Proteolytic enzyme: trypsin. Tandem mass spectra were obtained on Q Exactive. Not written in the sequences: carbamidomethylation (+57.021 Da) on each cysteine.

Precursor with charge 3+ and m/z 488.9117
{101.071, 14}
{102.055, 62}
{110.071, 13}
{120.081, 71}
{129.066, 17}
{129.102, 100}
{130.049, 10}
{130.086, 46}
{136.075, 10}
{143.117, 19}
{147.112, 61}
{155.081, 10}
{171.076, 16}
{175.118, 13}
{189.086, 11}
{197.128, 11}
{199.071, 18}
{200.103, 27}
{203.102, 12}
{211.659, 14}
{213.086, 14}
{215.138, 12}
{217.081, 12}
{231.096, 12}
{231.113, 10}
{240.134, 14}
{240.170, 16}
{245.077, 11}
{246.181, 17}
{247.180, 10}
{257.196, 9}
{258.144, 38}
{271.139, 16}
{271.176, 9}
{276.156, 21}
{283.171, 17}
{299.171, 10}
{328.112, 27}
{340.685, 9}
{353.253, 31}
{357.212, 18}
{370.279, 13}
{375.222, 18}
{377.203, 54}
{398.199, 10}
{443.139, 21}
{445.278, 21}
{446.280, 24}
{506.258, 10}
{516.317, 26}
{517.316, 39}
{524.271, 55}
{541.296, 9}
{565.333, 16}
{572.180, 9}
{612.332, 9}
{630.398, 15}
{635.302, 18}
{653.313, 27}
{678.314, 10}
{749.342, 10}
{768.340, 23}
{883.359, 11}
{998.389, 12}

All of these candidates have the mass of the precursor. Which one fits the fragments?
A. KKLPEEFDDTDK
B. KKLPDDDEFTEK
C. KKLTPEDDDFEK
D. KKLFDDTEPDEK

The answer is B. b and y ions matched: 5 for A, 11 for B, 5 for C and 5 for D.

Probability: 0.99
Peak assignments: {"y1 +K": 147.112, "y2 +E": 276.156, "y3 +T": 377.203, "y4 +F": 524.271, "y5 +E": 653.313, "y6 +D": 768.340, "y7 +D": 883.359, "y8 +D": 998.389, "b2 +KK": 257.196, "b2^2": 129.102, "b3 +L": 370.279, "y1-NH3": 130.086, "y2-H2O": 258.144, "y4-H2O": 506.258, "y5-H2O": 635.302, "b2-NH3": 240.170, "b3-NH3": 353.253, "b5-NH3": 565.333, "b5-NH3^2": 283.171, "b6-NH3^2": 340.685, "b7-NH3^2": 398.199, "int. TE-CO": 203.102, "int. PD": 213.086, "int. DE-CO": 217.081, "int. TE": 231.096, "int. DE": 245.077, "int. PDD": 328.112, "int. PDDD": 443.139, "int. PDDDE": 572.180, "Imm-E": 102.055, "Imm-F": 120.081}